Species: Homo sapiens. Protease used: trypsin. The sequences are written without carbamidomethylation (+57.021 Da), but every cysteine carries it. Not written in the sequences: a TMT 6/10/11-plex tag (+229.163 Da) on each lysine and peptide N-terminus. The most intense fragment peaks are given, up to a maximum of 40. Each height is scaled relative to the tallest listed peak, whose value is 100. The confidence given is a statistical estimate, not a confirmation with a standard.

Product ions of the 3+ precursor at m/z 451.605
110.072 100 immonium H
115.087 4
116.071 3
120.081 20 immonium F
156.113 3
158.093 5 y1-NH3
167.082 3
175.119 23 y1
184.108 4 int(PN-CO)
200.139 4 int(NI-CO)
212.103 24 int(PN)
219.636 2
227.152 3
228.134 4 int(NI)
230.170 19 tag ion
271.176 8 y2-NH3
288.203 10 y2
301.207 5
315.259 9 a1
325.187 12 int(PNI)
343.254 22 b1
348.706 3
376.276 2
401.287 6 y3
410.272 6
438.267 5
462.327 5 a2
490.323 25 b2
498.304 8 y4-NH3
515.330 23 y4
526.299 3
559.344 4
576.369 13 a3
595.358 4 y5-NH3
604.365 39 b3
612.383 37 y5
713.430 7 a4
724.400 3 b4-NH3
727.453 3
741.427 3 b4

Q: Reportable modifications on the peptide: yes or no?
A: No modifications to list.

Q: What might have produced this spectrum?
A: LFNHPNILR
Reliability: high, 99%
Not ruled out: nothing close

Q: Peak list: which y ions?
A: y1, y2, y3, y4 and y5.

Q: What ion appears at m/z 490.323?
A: m/z 490.323 is due to b2, that is, the first 2 residues (LF), charge 1+.